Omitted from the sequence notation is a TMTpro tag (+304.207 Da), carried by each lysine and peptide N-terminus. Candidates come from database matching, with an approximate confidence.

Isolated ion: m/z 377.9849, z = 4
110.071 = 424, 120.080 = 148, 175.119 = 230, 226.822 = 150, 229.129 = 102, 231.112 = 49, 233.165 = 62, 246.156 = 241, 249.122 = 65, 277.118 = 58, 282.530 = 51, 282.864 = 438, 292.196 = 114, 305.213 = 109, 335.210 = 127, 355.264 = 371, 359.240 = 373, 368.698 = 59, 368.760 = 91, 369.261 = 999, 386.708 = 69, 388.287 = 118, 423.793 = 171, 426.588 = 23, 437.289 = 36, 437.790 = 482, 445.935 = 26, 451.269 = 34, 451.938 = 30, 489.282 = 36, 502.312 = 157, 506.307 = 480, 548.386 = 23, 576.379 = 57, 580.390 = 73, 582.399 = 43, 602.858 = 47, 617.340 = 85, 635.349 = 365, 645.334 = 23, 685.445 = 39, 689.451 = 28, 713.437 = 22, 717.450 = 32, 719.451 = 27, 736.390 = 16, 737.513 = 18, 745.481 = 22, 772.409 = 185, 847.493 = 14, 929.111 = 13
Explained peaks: [(175.119, "y1"), (246.156, "y2"), (359.240, "y3"), (506.307, "y4"), (635.349, "y5"), (772.409, "y6"), (386.708, "y6^2"), (737.513, "b1"), (369.261, "b1^2"), (437.790, "b2^2"), (292.196, "b2^3"), (502.312, "b3^2"), (335.210, "b3^3"), (229.129, "y2-NH3"), (489.282, "y4-NH3"), (617.340, "y5-H2O"), (249.122, "internal EF-CO"), (277.118, "internal EF"), (110.071, "immonium H"), (120.080, "immonium F"), (305.213, "tag ion")]
Rank 1: KHEFLAR
Estimated confidence: high
Elemental formula: C57[13C]14H115N15[15N]4O16
Mass error: -1.0 ppm
Backbone bonds with an ion: 6 of 6
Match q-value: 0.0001
From protein: histidine kinase (Bd3359, Q6MI20)
Organism: Bdellovibrio bacteriovorus
Precursor neutral mass: 1507.910 Da
Residues whose order the peaks leave open: none

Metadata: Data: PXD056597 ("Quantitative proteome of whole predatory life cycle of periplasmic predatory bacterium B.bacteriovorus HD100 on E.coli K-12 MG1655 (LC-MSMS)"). Species of origin: Bdellovibrio bacteriovorus HD100. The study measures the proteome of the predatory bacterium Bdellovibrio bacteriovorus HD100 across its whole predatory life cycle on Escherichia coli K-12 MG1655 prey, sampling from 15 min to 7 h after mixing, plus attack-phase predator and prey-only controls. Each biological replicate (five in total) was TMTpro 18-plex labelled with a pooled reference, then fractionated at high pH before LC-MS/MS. Experimental condition: strain: HD100 and K-12 MG1655; material: cell pellet; genotype: wild type; medium: Ca/HEPES buffer. Peptides were generated by digestion with trypsin. Data were collected on Orbitrap Fusion Lumos.